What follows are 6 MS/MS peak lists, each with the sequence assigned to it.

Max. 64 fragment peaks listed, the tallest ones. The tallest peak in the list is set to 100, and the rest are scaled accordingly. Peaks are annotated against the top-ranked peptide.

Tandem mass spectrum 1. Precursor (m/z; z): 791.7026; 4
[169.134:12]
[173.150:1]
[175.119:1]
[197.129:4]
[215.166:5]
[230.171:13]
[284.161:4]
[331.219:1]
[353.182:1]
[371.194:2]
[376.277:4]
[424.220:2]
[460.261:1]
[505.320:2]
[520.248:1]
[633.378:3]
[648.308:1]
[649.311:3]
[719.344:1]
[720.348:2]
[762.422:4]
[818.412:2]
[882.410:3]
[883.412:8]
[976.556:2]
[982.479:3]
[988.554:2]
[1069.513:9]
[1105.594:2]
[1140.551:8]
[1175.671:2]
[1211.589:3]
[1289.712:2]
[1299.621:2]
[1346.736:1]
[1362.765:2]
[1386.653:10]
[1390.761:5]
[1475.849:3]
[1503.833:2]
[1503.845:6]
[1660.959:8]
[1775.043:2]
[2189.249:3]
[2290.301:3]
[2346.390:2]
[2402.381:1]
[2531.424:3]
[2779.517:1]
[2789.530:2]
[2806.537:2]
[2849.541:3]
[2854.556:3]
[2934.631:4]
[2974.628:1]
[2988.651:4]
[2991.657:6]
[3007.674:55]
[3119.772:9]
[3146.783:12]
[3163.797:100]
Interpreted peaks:
whole tag: 230.171
b1: 331.219
y1: 376.277
b2: 460.261
y2: 505.320
y3: 633.378
y4: 762.422
b5: 818.412
y6: 976.556
y7: 1105.594
b6: 1175.671
b7: 1289.712
a8: 1362.765
b8: 1390.761
a9: 1475.849
b9: 1503.845
y10: 1660.959
y14: 2346.390
b15: 2402.381
b16: 2531.424
precursor: 3163.797
Best hit: [TMT6plex]-TETQEK[TMT6plex]NTLPTK[TMT6plex]ETIEQEK[TMT6plex]
Est. probability: 0.90
Alternatives: nothing close
Mass error: +0.6 ppm; Backbone bonds with an ion: 13 of 18; Precursor neutral mass: 3162.781 Da; Order taken from the database: T3-E5, P10-K12, T14-I15

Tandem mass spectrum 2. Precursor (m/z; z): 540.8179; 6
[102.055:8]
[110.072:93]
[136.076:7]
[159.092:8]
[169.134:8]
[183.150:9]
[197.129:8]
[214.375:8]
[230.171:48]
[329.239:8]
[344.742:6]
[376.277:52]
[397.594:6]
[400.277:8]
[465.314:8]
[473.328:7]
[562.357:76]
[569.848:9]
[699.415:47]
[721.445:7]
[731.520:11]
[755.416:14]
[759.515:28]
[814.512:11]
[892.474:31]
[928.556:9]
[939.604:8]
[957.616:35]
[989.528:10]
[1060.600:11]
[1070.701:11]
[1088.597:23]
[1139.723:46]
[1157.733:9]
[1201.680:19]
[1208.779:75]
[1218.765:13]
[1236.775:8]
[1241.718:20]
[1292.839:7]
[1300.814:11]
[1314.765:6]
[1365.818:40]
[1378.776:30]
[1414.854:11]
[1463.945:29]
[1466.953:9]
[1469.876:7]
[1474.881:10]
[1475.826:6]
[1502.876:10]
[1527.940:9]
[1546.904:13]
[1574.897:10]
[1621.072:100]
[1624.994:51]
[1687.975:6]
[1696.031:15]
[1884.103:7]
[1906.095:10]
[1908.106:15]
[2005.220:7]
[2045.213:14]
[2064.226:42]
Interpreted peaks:
imm. E: 102.055
imm. H: 110.072
whole tag: 230.171
b1: 329.239
y1: 376.277
b2: 400.277
b5: 755.416
b6: 892.474
b7: 989.528
a8: 1060.600
b8: 1088.597
b9: 1201.680
y7: 1300.814
b10: 1314.765
y8: 1414.854
y9: 1527.940
y10: 1624.994
y11: 1696.031
y13-H2O: 1908.106
Best hit: [TMT6plex]-VAPEEHPVLLTEAPLNPK[TMT6plex]ANREK[TMT6plex]
Est. probability: 0.99
Alternatives: nothing close
Mass error: -0.3 ppm; Backbone bonds with an ion: 14 of 22; Precursor neutral mass: 3238.864 Da; Order taken from the database: P3-E5, T11-E12, P17-E22

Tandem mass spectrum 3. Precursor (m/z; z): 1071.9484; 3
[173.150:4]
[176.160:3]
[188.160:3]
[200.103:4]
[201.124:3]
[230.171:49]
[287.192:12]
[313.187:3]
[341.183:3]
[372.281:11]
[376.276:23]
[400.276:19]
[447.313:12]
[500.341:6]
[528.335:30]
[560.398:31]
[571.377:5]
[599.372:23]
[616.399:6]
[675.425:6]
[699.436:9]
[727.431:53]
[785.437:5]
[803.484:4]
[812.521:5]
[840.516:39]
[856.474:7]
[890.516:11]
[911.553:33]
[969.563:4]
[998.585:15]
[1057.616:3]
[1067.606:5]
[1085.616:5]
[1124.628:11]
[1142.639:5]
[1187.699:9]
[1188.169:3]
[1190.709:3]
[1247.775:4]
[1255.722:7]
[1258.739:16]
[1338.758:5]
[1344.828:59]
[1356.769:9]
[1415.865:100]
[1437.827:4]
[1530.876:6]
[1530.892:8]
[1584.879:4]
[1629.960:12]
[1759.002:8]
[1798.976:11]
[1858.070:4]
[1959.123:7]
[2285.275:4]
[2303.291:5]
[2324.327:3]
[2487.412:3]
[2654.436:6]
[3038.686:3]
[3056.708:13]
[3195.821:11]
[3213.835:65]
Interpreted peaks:
internal-QA: 200.103
internal-TV: 201.124
whole tag: 230.171
b1: 287.192
internal-LQA: 313.187
a2: 372.281
y1: 376.276
b2: 400.276
y2: 447.313
a3: 500.341
b3: 528.335
y3: 560.398
a4: 571.377
b4: 599.372
y4: 675.425
y9-H2O 2+: 699.436
b5: 727.431
internal-PK[TMT6plex]SQD: 785.437
y5: 803.484
a6: 812.521
b6: 840.516
y6: 890.516
b7: 911.553
b8: 998.585
a9: 1057.616
b9-H2O: 1067.606
b9: 1085.616
b10-H2O: 1124.628
b10: 1142.639
y7: 1247.775
b11: 1255.722
b12-H2O: 1338.758
y8: 1344.828
b12: 1356.769
y9: 1415.865
b13-H2O: 1437.827
y10: 1530.892
b14: 1584.879
y11: 1629.960
y12: 1759.002
b16: 1798.976
y13: 1858.070
y14: 1959.123
y18-H2O: 2285.275
y18: 2303.291
b19: 2324.327
y20: 2487.412
b22: 2654.436
precursor: 3213.835
Best hit: [TMT6plex]-GLQAQIASSGLTVEVDAPK[TMT6plex]SQDLAK[TMT6plex]
Est. probability: 0.99
Alternatives: nothing close
Mass error: +0.3 ppm; Backbone bonds with an ion: 24 of 24; Precursor neutral mass: 3212.823 Da; Order taken from the database: none

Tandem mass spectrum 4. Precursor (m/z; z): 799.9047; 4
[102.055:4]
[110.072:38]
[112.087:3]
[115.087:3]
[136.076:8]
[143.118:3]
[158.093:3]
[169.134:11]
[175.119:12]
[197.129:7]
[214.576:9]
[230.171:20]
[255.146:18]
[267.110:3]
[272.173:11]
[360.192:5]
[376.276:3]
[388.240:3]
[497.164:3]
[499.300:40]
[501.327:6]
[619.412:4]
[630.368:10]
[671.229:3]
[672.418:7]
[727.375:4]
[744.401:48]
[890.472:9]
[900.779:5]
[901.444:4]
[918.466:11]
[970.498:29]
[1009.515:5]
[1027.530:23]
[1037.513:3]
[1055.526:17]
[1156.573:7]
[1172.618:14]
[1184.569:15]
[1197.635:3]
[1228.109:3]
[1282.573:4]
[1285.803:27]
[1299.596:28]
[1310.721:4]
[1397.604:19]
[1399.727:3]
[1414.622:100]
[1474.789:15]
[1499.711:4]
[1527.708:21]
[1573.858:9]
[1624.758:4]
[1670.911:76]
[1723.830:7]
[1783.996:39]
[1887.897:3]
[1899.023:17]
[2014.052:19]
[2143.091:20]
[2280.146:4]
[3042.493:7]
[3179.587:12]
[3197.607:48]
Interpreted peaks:
imm. E: 102.055
imm. H: 110.072
imm. R-NH3: 112.087
imm. Y: 136.076
y1-NH3: 158.093
internal-PV-CO: 169.134
y1: 175.119
internal-PV: 197.129
whole tag: 230.171
y2-NH3: 255.146
internal-HE: 267.110
y2: 272.173
internal-PVY: 360.192
internal-HEDD: 497.164
y4: 499.300
b4-NH3: 727.375
b4: 744.401
a6: 890.472
b6-NH3: 901.444
b6: 918.466
y9: 970.498
a7: 1027.530
b7-H2O: 1037.513
b7: 1055.526
a8: 1156.573
b8: 1184.569
y11: 1197.635
b9-NH3: 1282.573
b9: 1299.596
y12: 1310.721
b10-NH3: 1397.604
b10: 1414.622
a11: 1499.711
b11: 1527.708
b12: 1624.758
b13: 1723.830
Best hit: [TMT6plex]-RGWDSSHEDDLPVYLARPGTTDQVPR
Est. probability: 0.99
Alternatives: nothing close
Mass error: -0.1 ppm; Backbone bonds with an ion: 15 of 25; Precursor neutral mass: 3195.590 Da; Order taken from the database: R1-D4, A16-R17, P18-D22, Q23-V24

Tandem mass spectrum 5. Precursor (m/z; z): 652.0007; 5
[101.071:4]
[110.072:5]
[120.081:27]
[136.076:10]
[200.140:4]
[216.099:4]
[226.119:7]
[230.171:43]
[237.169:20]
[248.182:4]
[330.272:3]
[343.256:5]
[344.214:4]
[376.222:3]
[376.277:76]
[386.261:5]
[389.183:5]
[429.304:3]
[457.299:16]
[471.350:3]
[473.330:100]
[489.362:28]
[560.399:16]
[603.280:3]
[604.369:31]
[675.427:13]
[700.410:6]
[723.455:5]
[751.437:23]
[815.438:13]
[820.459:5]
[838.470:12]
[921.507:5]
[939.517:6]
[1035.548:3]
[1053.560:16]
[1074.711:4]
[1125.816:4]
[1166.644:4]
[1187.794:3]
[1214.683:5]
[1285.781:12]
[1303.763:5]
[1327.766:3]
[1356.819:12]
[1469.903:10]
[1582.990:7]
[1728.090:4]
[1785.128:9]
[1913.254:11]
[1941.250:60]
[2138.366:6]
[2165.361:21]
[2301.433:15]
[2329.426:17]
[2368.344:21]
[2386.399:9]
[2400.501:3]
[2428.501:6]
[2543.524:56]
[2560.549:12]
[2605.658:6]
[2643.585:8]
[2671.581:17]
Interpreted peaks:
imm. Q: 101.071
imm. Y: 136.076
whole tag: 230.171
y2 2+: 237.169
b1: 343.256
y1: 376.277
internal-PQY: 389.183
y2: 473.330
internal-PQYVD: 603.280
b4: 700.410
b5: 815.438
b7: 1285.781
b8: 1356.819
b9: 1469.903
b10: 1582.990
b13: 2165.361
Best hit: [TMT6plex]-ILEDDLK[TMT6plex]AIIK[TMT6plex]PQYVDQIPK[TMT6plex]
Est. probability: 0.99
Alternatives: nothing close
Mass error: +0.2 ppm; Backbone bonds with an ion: 10 of 19; Precursor neutral mass: 3254.967 Da; Order taken from the database: L2-D4, L6-K7, K11-Q13, Y14-I18

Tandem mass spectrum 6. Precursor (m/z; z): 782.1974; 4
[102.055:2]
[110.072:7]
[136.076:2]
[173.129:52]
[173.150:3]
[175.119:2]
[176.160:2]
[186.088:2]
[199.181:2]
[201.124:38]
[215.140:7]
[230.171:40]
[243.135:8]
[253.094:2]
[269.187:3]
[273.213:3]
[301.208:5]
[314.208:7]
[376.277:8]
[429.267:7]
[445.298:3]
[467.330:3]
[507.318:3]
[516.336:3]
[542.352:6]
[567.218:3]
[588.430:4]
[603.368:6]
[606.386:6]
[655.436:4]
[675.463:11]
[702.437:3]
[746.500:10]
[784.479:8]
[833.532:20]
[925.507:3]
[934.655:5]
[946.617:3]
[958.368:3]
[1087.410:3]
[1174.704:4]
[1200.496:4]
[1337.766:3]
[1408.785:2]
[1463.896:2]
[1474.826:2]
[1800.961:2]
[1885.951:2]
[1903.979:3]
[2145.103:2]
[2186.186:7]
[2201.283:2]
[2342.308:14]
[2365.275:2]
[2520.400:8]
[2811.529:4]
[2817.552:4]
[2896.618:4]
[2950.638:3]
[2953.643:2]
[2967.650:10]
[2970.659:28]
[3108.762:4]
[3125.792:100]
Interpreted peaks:
imm. E: 102.055
whole tag: 230.171
a1: 273.213
b1: 301.208
y1: 376.277
b2: 429.267
y2: 507.318
b3: 542.352
y3: 606.386
b4: 655.436
b5: 784.479
y6: 925.507
y13: 1800.961
b15: 2201.283
y16: 2342.308
b18: 2520.400
precursor: 3125.792
Best hit: [TMT6plex]-AQLLEPSK[TMT6plex]SASSK[TMT6plex]GEGFDVMK[TMT6plex]
Est. probability: 0.99
Alternatives: nothing close
Mass error: -0.3 ppm; Backbone bonds with an ion: 10 of 20; Precursor neutral mass: 3124.760 Da; Order taken from the database: P6-K8, S9-E15, G16-D18

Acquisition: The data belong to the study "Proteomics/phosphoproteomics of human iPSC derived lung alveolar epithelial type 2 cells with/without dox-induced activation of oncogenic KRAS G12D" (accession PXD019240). Sample from Homo sapiens. The peptides come from proteins digested with trypsin. The spectra were recorded on Q Exactive HF-X. The software merged each recognised isotope cluster into one peak at charge 1.